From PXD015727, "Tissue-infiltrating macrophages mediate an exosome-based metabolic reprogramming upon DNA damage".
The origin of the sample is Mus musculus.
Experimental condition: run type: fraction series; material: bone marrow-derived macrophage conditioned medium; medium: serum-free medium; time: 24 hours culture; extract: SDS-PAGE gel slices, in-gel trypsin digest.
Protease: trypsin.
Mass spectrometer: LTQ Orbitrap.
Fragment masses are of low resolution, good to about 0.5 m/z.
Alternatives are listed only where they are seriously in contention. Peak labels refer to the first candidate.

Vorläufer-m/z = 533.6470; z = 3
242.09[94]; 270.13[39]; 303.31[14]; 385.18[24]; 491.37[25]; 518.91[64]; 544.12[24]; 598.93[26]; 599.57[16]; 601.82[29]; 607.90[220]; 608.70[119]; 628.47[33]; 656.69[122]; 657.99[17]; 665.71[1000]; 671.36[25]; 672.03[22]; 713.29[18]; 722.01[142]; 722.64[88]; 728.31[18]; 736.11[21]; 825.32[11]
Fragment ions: y2 = 303.31, y5 = 628.47, y10^2 = 607.90, y11^2 = 665.71, y12^2 = 722.01, b2 = 270.13, b3 = 385.18, y10-H2O^2 = 598.93, y11-H2O^2 = 656.69, a2 or b4^2 = 242.09
Peptide: (cam)-VLDPFTIKPLDRK
Assignment confidence: toss-up, 40%
Alternatives: none in contention
Neutral mass: 1597.919 Da